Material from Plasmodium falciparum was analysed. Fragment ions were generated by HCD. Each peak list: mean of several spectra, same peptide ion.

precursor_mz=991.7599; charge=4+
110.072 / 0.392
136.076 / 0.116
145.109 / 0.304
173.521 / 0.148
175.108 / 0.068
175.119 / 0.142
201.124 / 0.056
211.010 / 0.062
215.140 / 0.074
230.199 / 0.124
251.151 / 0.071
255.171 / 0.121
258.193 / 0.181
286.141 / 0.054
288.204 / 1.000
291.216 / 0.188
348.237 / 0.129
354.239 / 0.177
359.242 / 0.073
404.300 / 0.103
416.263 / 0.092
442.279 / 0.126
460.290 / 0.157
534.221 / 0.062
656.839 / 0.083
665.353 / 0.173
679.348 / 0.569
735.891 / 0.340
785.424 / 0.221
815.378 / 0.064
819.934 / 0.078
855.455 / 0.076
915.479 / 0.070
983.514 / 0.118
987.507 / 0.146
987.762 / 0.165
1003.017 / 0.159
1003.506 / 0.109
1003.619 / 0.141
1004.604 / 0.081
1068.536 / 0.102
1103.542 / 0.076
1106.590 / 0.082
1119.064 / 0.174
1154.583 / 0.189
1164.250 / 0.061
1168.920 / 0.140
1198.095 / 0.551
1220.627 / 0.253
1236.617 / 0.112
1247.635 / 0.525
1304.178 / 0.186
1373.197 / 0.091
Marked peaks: 288.204 [y2]; 679.348 [b11^2]; 1198.095 [y22^2]; 1247.635 [y23^2]; 110.072 [immonium H]; 735.891 [b12^2]; 145.109 [intact tag]; 1220.627 [b10]; 785.424 [b13^2]; 1154.583 [y21^2]; 1304.178 [y24^2]; 258.193 [b1]; 1119.064 [y20^2]; 987.762 [p-NH3^4+i]; 1003.017 [y18^2]; 460.290 [b3]; 987.507 [p-NH3^4]; 175.119 [y1]; 1168.920 [y32^3]; 442.279 [b3-H2O]; 230.199 [a1]; 136.076 [immonium Y]; 1003.506 [y18^2+i]; 1068.536 [y19^2]; 1106.590 [b9]; 819.934 [b14-H2O^2]; 855.455 [b15-H2O^2]; 359.242 [b2]; 251.151 [HL internal]; 915.479 [y25^3]; 534.221 [PTYGD internal]; 1164.250 [b31^3]; 201.124 [VT internal]; 286.141 [GDL internal]
Call: (itraq4)-LTTPTYGDLNHLVSATMSGVTTC(cam)LRFPGQLNADLR (prob. 90%)
Modified residues: an iTRAQ 4-plex tag on the N-terminus and carbamidomethylation on C23
Elemental formula: C169[13C]3H279N48[15N]O54S2
Monoisotopic mass: 3963.0104 Da
Share of listed intensity explained: 77%